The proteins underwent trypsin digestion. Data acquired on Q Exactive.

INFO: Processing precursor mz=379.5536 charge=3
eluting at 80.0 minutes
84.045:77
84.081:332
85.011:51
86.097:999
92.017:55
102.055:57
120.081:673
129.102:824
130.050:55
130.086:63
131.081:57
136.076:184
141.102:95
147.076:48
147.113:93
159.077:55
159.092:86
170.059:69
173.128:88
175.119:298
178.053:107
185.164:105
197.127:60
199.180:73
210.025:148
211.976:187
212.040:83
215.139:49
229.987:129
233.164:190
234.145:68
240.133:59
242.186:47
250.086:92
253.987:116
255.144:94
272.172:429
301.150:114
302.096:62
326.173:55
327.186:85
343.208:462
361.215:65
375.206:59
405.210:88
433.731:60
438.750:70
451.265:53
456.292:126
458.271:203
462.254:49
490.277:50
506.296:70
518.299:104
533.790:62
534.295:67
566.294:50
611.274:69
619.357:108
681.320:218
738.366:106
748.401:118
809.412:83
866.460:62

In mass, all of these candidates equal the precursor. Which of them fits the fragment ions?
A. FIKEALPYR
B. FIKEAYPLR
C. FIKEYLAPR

C fits best. Count the b and y ions that match: 5 for A, 5 for B and 8 for C.

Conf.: 99%
What each peak is:
imm. L/I	86.097
imm. F	120.081
y3	343.208
y2	272.172
imm. K-NH3	84.081
y1	175.119
a2	233.164
imm. Y	136.076
y4	456.292
y6	748.401
y5	619.357
b4	518.299
y2-NH3	255.144
imm. E-H2O	84.045
y7++	438.750
IKEY internal	534.295
imm. E	102.055
IK internal	242.186